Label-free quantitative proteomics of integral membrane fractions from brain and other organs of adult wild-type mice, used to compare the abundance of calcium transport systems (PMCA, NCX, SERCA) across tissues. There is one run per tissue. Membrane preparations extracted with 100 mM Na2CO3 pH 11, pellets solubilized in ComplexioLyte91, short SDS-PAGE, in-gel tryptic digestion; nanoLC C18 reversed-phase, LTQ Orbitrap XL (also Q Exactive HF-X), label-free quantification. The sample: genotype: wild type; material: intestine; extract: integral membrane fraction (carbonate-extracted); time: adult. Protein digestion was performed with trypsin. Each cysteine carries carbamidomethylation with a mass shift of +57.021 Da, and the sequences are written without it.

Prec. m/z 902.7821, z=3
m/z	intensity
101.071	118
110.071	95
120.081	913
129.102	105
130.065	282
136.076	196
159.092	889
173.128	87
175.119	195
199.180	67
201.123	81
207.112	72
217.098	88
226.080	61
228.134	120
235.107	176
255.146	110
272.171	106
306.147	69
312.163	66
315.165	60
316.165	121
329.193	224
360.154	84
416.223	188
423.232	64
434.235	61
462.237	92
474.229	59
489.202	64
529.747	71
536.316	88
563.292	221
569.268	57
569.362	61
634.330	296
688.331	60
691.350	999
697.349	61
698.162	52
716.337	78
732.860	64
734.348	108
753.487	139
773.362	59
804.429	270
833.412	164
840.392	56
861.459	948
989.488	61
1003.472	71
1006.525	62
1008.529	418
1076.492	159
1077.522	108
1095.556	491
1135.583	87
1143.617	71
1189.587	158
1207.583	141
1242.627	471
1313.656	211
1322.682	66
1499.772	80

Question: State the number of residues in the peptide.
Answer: Number of residues: 26.

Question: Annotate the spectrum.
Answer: y1 = 175.12; y2 = 272.17; y3 = 329.19; y4 = 416.22; y5 = 563.29; y6 = 634.33; y7 = 691.35; y8 = 804.43; y9 = 861.46; y10 = 1008.53; y11 = 1095.56; y12 = 1242.63; y13 = 1313.66; b2 = 235.11; b4 = 462.24; b7 = 734.35; b8 = 833.41; b12 = 1207.58; y2-NH3 = 255.15; y3-NH3 = 312.16; b2-H2O = 217.10; b3-H2O = 316.17; b7-H2O = 716.34; b11-H2O = 1076.49; b12-H2O = 1189.59; a2 = 207.11; int(SL-CO) = 173.13; int(SL) = 201.12; int(VQ) = 228.13; int(AFS) = 306.15; int(SVQ) = 315.17; immonium Q = 101.07; immonium F = 120.08; immonium W = 159.09

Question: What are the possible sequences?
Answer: FSVQGSQVSSSLWAFSFGLGAFSGPR
Confidence: 99%

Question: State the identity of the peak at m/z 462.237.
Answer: At m/z 462.237 the ion is b4, which denotes the first 4 residues (FSVQ), charge 1+.

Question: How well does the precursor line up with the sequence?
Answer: Calculated m/z 902.7819 implies an error of +0.2 ppm.